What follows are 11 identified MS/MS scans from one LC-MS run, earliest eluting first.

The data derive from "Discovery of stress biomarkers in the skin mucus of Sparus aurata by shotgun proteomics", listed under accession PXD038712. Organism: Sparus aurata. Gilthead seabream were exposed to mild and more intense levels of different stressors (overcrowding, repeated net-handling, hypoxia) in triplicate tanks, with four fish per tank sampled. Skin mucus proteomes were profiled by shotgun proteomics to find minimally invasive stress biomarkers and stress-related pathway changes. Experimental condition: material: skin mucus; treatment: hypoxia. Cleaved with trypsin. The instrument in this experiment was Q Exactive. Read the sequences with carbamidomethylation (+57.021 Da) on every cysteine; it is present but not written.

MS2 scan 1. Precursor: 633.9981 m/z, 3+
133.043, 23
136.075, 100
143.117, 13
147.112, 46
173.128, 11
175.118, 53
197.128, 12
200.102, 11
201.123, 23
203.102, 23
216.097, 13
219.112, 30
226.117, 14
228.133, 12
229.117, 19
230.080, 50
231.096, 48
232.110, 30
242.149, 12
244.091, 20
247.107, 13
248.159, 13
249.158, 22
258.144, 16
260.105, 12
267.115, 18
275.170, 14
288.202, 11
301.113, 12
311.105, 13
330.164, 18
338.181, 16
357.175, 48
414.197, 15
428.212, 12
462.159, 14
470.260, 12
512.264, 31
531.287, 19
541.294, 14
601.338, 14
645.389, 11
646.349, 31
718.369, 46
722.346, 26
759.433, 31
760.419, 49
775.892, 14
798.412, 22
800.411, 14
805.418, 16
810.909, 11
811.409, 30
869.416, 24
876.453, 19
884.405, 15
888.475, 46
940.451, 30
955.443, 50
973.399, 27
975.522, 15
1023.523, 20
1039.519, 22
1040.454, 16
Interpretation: LDQLAQQSQGLSDQLQK
Reliability: 0.99
Assignments: y1 at 147.112; y2 at 275.170; y6 at 718.369; y8 at 888.475; b2 at 229.117; b3 at 357.175; b4 at 470.260; b5 at 541.294; y2-NH3 at 258.144; a2 at 201.123

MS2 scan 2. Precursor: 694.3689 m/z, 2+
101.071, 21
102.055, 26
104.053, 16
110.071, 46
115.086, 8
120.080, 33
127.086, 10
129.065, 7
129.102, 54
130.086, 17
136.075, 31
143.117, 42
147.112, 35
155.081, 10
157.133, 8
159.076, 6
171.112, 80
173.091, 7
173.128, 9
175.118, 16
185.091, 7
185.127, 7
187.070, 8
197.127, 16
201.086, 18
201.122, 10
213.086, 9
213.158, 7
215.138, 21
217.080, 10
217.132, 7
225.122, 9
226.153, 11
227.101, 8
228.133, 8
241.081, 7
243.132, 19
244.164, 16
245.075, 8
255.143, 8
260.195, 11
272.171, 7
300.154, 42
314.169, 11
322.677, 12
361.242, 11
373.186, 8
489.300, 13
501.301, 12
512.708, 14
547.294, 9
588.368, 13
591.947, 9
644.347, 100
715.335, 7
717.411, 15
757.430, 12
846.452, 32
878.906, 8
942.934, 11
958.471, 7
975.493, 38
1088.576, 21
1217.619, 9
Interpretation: VAELEEEVQTLK
Reliability: 0.99
Assignments: y1 at 147.112; y2 at 260.195; y3 at 361.242; y4 at 489.300; y5 at 588.368; y6 at 717.411; y7 at 846.452; y8 at 975.493; y9 at 1088.576; y10 at 1217.619; b2 at 171.112; b3 at 300.154; y1-H2O at 129.102; y1-NH3 at 130.086; y8-NH3 at 958.471; a2 at 143.117; internal AEL at 314.169; imm Q at 101.071; imm E at 102.055

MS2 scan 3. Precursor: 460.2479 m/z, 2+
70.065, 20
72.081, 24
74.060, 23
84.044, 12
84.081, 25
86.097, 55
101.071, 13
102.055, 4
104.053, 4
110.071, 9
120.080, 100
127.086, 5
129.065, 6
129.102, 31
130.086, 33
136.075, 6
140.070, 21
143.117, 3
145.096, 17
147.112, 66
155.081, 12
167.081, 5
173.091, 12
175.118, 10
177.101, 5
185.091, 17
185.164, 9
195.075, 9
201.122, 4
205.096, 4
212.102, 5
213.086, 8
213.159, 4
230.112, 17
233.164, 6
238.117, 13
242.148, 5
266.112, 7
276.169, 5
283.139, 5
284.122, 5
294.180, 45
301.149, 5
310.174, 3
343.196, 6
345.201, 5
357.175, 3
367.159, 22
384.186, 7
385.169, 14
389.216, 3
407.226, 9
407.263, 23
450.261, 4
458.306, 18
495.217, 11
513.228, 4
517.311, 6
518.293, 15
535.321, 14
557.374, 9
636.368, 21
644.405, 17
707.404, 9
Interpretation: [-17.0265]-QTATQLFK
Reliability: 0.99
Assignments: y1 at 147.112; y2 at 294.180; y3 at 407.263; y4 at 535.321; y5 at 636.368; y6 at 707.404; b2 at 213.086; b3 at 284.122; b4 at 385.169; b5 at 513.228; y1-H2O at 129.102; y1-NH3 at 130.086; y2-H2O at 276.169; y4-H2O at 517.311; y4-NH3 at 518.293; y5-NH3^2 at 310.174; y6-H2O^2 at 345.201; b2-H2O at 195.075; b3-H2O at 266.112; b4-H2O at 367.159; b5-H2O at 495.217; a1 at 84.044; a2 at 185.091; a4 at 357.175; internal TA-CO at 145.096; internal TA-H2O at 155.081; internal TA at 173.091; internal TQ-H2O at 212.102; internal TQ at 230.112; internal QL at 242.148; internal ATQ-H2O at 283.139; internal ATQ at 301.149; internal TQL at 343.196; internal QLF at 389.216; imm T at 74.060; imm K-NH3 at 84.081; imm L/I at 86.097; imm Q at 101.071; imm F at 120.080

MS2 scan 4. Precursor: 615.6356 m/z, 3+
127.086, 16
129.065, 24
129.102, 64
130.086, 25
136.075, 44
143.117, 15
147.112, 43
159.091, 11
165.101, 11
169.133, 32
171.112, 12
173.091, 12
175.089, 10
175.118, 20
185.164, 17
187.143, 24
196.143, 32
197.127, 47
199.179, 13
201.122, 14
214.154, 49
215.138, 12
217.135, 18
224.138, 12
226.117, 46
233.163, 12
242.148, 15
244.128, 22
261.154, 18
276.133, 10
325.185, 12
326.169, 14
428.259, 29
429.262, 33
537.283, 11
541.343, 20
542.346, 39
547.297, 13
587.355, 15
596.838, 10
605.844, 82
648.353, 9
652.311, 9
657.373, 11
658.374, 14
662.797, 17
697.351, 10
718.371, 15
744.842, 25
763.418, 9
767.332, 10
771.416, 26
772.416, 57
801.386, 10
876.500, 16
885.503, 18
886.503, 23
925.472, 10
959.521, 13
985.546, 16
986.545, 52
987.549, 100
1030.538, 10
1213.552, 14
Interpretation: GSVIFQGTDHIDQWNK
Reliability: 0.90
Assignments: y1 at 147.112; y2 at 261.154; y10 at 1213.552; y12^2 at 744.842; y13^2 at 801.386; b3 at 244.128; y1-H2O at 129.102; y1-NH3 at 130.086; y11-NH3^2 at 662.797; b3-H2O at 226.117; imm W at 159.091

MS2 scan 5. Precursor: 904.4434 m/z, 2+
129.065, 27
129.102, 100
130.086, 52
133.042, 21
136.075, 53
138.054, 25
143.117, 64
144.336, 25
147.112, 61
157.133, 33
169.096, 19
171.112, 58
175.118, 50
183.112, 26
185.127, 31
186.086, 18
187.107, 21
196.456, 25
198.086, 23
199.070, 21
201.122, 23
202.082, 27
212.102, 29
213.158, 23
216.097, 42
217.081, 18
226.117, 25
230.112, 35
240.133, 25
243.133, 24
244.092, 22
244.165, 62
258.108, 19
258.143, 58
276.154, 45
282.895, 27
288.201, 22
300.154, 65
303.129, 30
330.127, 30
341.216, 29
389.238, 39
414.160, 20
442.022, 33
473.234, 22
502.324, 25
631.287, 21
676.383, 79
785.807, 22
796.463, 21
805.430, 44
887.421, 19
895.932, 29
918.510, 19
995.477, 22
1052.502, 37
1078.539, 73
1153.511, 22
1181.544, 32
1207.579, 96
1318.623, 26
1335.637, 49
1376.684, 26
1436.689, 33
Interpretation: GLSNTQECLESSLIEK
Reliability: 0.99
Assignments: y1 at 147.112; y2 at 276.154; y3 at 389.238; y4 at 502.324; y6 at 676.383; y7 at 805.430; y8 at 918.510; y9 at 1078.539; y10 at 1207.579; y11 at 1335.637; y12 at 1436.689; b2 at 171.112; b3 at 258.143; b5 at 473.234; y1-H2O at 129.102; y1-NH3 at 130.086; y11-NH3 at 1318.623; b3-H2O at 240.133; a2 at 143.117; p-NH3^2 at 895.932; internal LS-H2O at 183.112; internal NT-H2O at 198.086; internal ES-H2O at 199.070; internal LS at 201.122; internal SN at 202.082; internal TQ-H2O at 212.102; internal NT at 216.097; internal ES at 217.081; internal TQ at 230.112; internal LE at 243.133; internal QE at 258.108; internal SNT at 303.129; imm C(cam) at 133.042

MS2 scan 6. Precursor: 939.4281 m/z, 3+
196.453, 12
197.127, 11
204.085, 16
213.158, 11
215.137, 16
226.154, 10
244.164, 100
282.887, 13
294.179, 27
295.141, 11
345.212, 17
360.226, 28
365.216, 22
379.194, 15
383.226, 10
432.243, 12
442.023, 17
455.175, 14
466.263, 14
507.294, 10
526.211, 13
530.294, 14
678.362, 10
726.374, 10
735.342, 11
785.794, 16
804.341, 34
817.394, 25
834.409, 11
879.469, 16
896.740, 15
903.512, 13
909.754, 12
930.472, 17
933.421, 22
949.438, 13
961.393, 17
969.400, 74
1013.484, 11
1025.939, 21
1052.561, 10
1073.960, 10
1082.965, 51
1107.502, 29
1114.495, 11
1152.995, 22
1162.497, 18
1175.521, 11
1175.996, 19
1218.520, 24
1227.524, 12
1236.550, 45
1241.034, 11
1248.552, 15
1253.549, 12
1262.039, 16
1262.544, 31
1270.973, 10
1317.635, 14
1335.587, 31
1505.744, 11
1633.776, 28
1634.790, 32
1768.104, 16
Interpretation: EACREAYNQVRDDNTDINWTAFK
Reliability: 0.90
Assignments: y2 at 294.179; y3 at 365.216; y4 at 466.263; y7 at 879.469; b13^2 at 804.341; b16^2 at 969.400; b17^2 at 1025.939; b18^2 at 1082.965; b19^2 at 1175.996; b21^2 at 1262.039; b22^2 at 1335.587; b18-H2O^2 at 1073.960; p-H2O^3 at 933.421; b21^2 13C at 1262.544

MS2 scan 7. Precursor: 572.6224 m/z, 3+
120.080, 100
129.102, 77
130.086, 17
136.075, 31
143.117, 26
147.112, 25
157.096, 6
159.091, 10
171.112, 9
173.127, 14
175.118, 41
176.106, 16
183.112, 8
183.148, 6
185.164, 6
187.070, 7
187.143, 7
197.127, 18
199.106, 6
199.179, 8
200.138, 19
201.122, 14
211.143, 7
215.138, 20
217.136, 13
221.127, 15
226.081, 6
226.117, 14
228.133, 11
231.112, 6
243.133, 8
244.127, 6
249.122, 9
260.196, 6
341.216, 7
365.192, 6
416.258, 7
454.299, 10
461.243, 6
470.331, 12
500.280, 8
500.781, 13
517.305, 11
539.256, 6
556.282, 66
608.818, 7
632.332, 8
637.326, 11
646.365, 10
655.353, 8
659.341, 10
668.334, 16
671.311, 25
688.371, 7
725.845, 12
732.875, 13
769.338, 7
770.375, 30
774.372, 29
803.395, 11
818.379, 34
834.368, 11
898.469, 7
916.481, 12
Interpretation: RNGIDVDKFDYFAR
Reliability: 0.90
Assignments: y1 at 175.118; y5 at 671.311; y6 at 818.379; b5 at 556.282; b6 at 655.353; b7 at 770.375; b8 at 898.469; b5-NH3 at 539.256; imm F at 120.080; imm Y at 136.075
Probably co-isolated: GIPDDRDGLFDTIQR/3 at m/z 573.29, with b2 at 171.112; y3 at 416.258; y4 at 517.305; y5 at 632.332; b7 at 769.338

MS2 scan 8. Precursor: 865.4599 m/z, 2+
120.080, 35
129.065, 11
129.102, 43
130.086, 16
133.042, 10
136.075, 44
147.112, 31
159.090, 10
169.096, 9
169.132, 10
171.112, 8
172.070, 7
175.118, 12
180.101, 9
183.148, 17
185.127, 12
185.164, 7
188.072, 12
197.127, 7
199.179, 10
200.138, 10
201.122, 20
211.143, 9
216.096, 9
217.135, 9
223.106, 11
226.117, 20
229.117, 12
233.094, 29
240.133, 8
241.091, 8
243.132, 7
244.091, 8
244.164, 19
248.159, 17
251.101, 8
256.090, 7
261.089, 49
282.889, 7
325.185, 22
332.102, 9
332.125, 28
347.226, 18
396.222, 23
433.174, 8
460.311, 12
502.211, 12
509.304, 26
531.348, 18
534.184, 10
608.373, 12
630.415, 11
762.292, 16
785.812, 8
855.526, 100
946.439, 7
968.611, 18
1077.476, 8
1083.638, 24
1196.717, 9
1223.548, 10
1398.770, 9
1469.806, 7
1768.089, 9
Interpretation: MEASDLDIPQVAIVTK
Reliability: 0.99
Assignments: y1 at 147.112; y2 at 248.159; y3 at 347.226; y4 at 460.311; y5 at 531.348; y6 at 630.415; y8 at 855.526; y9 at 968.611; y10 at 1083.638; y11 at 1196.717; y13 at 1398.770; y14 at 1469.806; b2 at 261.089; b3 at 332.125; b5 at 534.184; b7 at 762.292; y1-H2O at 129.102; y1-NH3 at 130.086; a2 at 233.094; internal VA at 171.112; internal IP-CO at 183.148; internal AI at 185.127; internal VT at 201.122; internal IP at 211.143; internal PQ at 226.117; internal DL at 229.117; internal PQV at 325.185; internal PQVA at 396.222; internal PQVAI at 509.304; internal PQVAIV at 608.373

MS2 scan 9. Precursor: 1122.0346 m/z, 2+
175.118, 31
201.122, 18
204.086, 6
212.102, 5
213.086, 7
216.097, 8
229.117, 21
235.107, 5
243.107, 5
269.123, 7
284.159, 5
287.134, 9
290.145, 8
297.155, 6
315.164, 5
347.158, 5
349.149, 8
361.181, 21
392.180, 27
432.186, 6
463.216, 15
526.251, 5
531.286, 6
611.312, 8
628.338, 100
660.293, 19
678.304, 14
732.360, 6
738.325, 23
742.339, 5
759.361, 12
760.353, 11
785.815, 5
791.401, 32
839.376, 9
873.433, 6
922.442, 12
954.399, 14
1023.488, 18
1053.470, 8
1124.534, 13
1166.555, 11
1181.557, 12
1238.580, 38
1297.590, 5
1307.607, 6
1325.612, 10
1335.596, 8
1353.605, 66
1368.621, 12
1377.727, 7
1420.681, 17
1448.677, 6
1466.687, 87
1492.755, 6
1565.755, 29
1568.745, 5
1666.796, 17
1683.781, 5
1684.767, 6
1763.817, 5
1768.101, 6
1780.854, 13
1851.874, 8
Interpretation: LTSMQNSLAMLVDTPDYSEK
Reliability: 0.90
Assignments: y4 at 526.251; y6 at 738.325; y7 at 839.376; y8 at 954.399; y9 at 1053.470; y10 at 1166.555; y11 at 1297.590; y12 at 1368.621; y14 at 1568.745; y13-H2O^2 at 732.360; b3-H2O at 284.159

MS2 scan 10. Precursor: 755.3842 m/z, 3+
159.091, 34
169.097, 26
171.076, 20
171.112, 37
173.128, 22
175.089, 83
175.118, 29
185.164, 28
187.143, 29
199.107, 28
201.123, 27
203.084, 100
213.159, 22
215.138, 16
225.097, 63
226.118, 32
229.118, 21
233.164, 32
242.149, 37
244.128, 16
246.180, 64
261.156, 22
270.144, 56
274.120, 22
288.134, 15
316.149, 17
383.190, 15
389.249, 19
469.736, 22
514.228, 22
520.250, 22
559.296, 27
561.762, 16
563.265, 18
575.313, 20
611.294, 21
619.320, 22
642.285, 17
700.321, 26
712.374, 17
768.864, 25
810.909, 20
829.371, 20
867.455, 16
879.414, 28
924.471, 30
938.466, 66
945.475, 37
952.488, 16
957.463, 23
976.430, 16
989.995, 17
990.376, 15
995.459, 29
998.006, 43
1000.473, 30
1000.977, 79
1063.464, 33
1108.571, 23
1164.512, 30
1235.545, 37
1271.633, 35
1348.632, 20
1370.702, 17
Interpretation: [+42.0106]-GAVFNLLEQHRLQEYYNK
Reliability: 0.90
Assignments: y2 at 261.156; y7 at 957.463; y12^2 at 810.909; y13^2 at 867.455; y14^2 at 924.471; y15^2 at 998.006; b2 at 171.076; b3 at 270.144; y2-NH3 at 244.128; b5-NH3 at 514.228; a3 at 242.149
Probably co-isolated: AMAPTWEQLATSFEHSDDVK/3 at m/z 755.01, with b2 at 203.084; y2 at 246.180; b3 at 274.120; y5 at 563.265; y6 at 700.321; y7 at 829.371; y8 at 976.430; y9 at 1063.464; y10 at 1164.512; y11 at 1235.545; y12 at 1348.632

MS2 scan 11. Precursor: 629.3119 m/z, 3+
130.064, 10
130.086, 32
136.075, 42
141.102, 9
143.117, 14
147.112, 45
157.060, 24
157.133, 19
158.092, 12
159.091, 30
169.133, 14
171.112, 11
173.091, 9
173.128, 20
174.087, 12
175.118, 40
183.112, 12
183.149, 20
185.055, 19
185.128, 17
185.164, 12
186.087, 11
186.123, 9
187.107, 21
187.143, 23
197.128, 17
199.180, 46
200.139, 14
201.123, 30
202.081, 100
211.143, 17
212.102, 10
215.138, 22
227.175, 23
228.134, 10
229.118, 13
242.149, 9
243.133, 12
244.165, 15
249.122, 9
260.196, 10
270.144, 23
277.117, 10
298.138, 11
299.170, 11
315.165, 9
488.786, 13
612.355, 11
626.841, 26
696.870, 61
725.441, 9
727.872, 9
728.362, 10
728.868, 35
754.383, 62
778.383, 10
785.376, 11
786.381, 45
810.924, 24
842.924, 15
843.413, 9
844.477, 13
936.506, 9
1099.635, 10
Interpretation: SNIDGM[+15.9949]FEAYIANLRR
Reliability: 0.90
Assignments: y1 at 175.118; y8^2 at 488.786; y10^2 at 626.841; y12^2 at 728.868; y13^2 at 786.381; y14^2 at 842.924; b2 at 202.081; b3 at 315.165; y1-NH3 at 158.092; y5-NH3 at 612.355; y6-NH3 at 725.441; y12-CH4SO^2 at 696.870; y13-CH4SO^2 at 754.383; y14-CH4SO^2 at 810.924; b2-NH3 at 185.055; b3-NH3 at 298.138; a2 at 174.087; internal IAN at 299.170; imm Y at 136.075